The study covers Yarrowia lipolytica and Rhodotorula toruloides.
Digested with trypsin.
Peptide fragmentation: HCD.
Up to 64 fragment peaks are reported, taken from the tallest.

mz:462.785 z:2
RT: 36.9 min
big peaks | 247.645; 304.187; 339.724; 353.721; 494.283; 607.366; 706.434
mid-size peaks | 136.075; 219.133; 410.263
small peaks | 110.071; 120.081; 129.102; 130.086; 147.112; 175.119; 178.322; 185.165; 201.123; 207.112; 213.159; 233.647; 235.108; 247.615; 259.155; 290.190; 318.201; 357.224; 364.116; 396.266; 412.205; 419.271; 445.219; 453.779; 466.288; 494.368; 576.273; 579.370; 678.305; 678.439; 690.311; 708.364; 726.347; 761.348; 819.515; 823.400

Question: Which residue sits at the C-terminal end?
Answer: S, that is, serine.

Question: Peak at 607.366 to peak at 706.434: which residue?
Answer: Delta = 99.068; match: valine (V) (residue mass 99.068).

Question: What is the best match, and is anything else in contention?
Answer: {"RTVHLVLS": 0.98}

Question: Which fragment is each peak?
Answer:
- imm. H, 110.071
- LV-CO internal, 185.165
- y2-H2O+, 201.123
- LV internal, 213.159
- y2+, 219.133
- b4++, 247.645
- b5++, 304.187
- y3+, 318.201
- b6++, 353.721
- b3+, 357.224
- b7++, 410.263
- p-H2O++, 453.779
- a4+, 466.288
- b4+, 494.283
- a5+, 579.370
- b5+, 607.366
- a6+, 678.439
- b6+, 706.434
- b7+, 819.515

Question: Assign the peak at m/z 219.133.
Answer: Identity of m/z 219.133: y2+ - the last 2 residues (LS), charge 1+.

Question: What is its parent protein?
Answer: U3 small nucleolar RNA-associated protein 5 (Rt10032_c18g5960, A0A511KNI1, Rhodotorula toruloides), residues 230 to 237; it is shared, with other genes numbering 2.

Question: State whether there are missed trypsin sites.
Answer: Missed after R1; count 1.